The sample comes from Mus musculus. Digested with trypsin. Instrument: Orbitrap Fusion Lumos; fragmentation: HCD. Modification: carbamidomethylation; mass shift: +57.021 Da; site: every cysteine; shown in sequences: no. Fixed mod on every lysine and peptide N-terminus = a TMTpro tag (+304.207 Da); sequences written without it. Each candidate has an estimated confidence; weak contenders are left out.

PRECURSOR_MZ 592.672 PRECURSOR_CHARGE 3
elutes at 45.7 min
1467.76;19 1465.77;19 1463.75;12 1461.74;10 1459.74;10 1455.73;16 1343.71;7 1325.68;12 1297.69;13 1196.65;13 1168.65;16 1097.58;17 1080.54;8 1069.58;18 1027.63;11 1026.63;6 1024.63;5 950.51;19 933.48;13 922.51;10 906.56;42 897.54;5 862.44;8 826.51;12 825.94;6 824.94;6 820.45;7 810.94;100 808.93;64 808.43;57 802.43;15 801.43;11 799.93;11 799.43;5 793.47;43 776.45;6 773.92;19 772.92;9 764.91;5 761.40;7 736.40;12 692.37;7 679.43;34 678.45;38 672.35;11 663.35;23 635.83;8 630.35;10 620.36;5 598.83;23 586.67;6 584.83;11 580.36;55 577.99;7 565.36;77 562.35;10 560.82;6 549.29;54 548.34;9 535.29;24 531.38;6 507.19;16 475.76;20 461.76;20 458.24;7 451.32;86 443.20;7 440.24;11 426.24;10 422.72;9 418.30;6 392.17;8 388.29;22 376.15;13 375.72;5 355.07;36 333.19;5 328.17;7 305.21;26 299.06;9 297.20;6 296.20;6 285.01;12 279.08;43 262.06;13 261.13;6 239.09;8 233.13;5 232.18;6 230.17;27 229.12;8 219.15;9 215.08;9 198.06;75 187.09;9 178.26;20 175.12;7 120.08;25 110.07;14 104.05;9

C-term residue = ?
Lysine, i.e. K.

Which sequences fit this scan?
REGMTAFVEK
Conf.: confident, 99%
Also possible: nothing close

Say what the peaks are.
451.32 is y1 +K; 580.36 is y2 +E; 679.43 is y3 +V; 826.51 is y4 +F; 897.54 is y5 +A; 440.24 is b5++; 950.51 is b6 +A; 475.76 is b6++; 1097.58 is b7 +F; 549.29 is b7++; 1196.65 is b8 +V; 598.83 is b8++; 1325.68 is b9 +E; 663.35 is b9++; 562.35 is y2-H2O; 584.83 is y8-H2O++; 1297.69 is y9-H2O; 630.35 is b3-NH3; 761.40 is b4-NH3; 862.44 is b5-NH3; 933.48 is b6-NH3; 1080.54 is b7-NH3; 922.51 is a6; 1069.58 is a7; 1168.65 is a8; 586.67 is parent-H2O+++; 104.05 is immonium M; 120.08 is immonium F; 305.21 is whole tag

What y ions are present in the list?
y1, y2, y3, y4 and y5.

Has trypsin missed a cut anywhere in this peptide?
1, namely after R1.

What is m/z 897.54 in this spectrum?
The signal at m/z 897.54 corresponds to y5, namely the last 5 residues (AFVEK), charge 1+.